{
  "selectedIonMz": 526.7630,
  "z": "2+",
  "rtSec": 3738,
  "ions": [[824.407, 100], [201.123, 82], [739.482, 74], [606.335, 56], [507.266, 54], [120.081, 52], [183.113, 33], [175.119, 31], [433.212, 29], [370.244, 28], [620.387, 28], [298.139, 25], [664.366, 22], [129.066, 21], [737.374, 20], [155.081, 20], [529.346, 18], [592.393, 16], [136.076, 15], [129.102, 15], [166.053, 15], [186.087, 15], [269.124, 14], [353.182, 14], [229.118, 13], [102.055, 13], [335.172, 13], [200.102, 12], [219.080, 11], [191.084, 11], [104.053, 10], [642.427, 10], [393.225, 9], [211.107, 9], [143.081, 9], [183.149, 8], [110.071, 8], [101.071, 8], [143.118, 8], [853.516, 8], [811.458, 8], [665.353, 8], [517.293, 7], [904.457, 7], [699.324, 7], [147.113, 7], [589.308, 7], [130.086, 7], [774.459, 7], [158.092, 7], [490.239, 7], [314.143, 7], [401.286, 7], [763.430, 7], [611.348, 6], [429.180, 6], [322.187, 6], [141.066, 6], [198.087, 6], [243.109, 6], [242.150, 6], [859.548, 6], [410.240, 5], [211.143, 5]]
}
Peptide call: EVSMVNAFR (confidence 99%)
PTMs: none
Calculated mass: 1051.5121 Da
Precursor error: -0.6 ppm
Share of listed intensity explained: 49%
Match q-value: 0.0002
Neutral mass: 1051.511 Da
Order taken from the database: E1-V2
Matched peaks: y1 at 175.119; y2 at 322.187; y3 at 393.225; y4 at 507.266; y5 at 606.335; y6 at 737.374; y7 at 824.407; b2 at 229.118; y1-NH3 at 158.092; y4-NH3 at 490.239; y5-NH3 at 589.308; b2-H2O at 211.107; b3-H2O at 298.139; b4-H2O at 429.180; a1 at 102.055; a2 at 201.123; NA internal at 186.087; SM-CO internal at 191.084; SM internal at 219.080; M immonium at 104.053; F immonium at 120.081

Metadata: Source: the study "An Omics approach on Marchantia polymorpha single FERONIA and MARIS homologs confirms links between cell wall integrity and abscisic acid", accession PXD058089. Sample organism: Marchantia polymorpha. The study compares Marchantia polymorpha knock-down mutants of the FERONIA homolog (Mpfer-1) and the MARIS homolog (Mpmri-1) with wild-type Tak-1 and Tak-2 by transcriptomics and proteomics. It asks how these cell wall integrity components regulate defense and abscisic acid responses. Recorded for this sample: run type: fraction series; material: thallus with rhizoids; pooled conditions: Tak-1, Tak-2, Mpfer-1, Mpmri-1; extract: strong cation exchange fractionation; fraction: SCX fraction 7. The digest was prepared with trypsin. Mass spectrometer: Q Exactive Plus. Fragmentation method: HCD.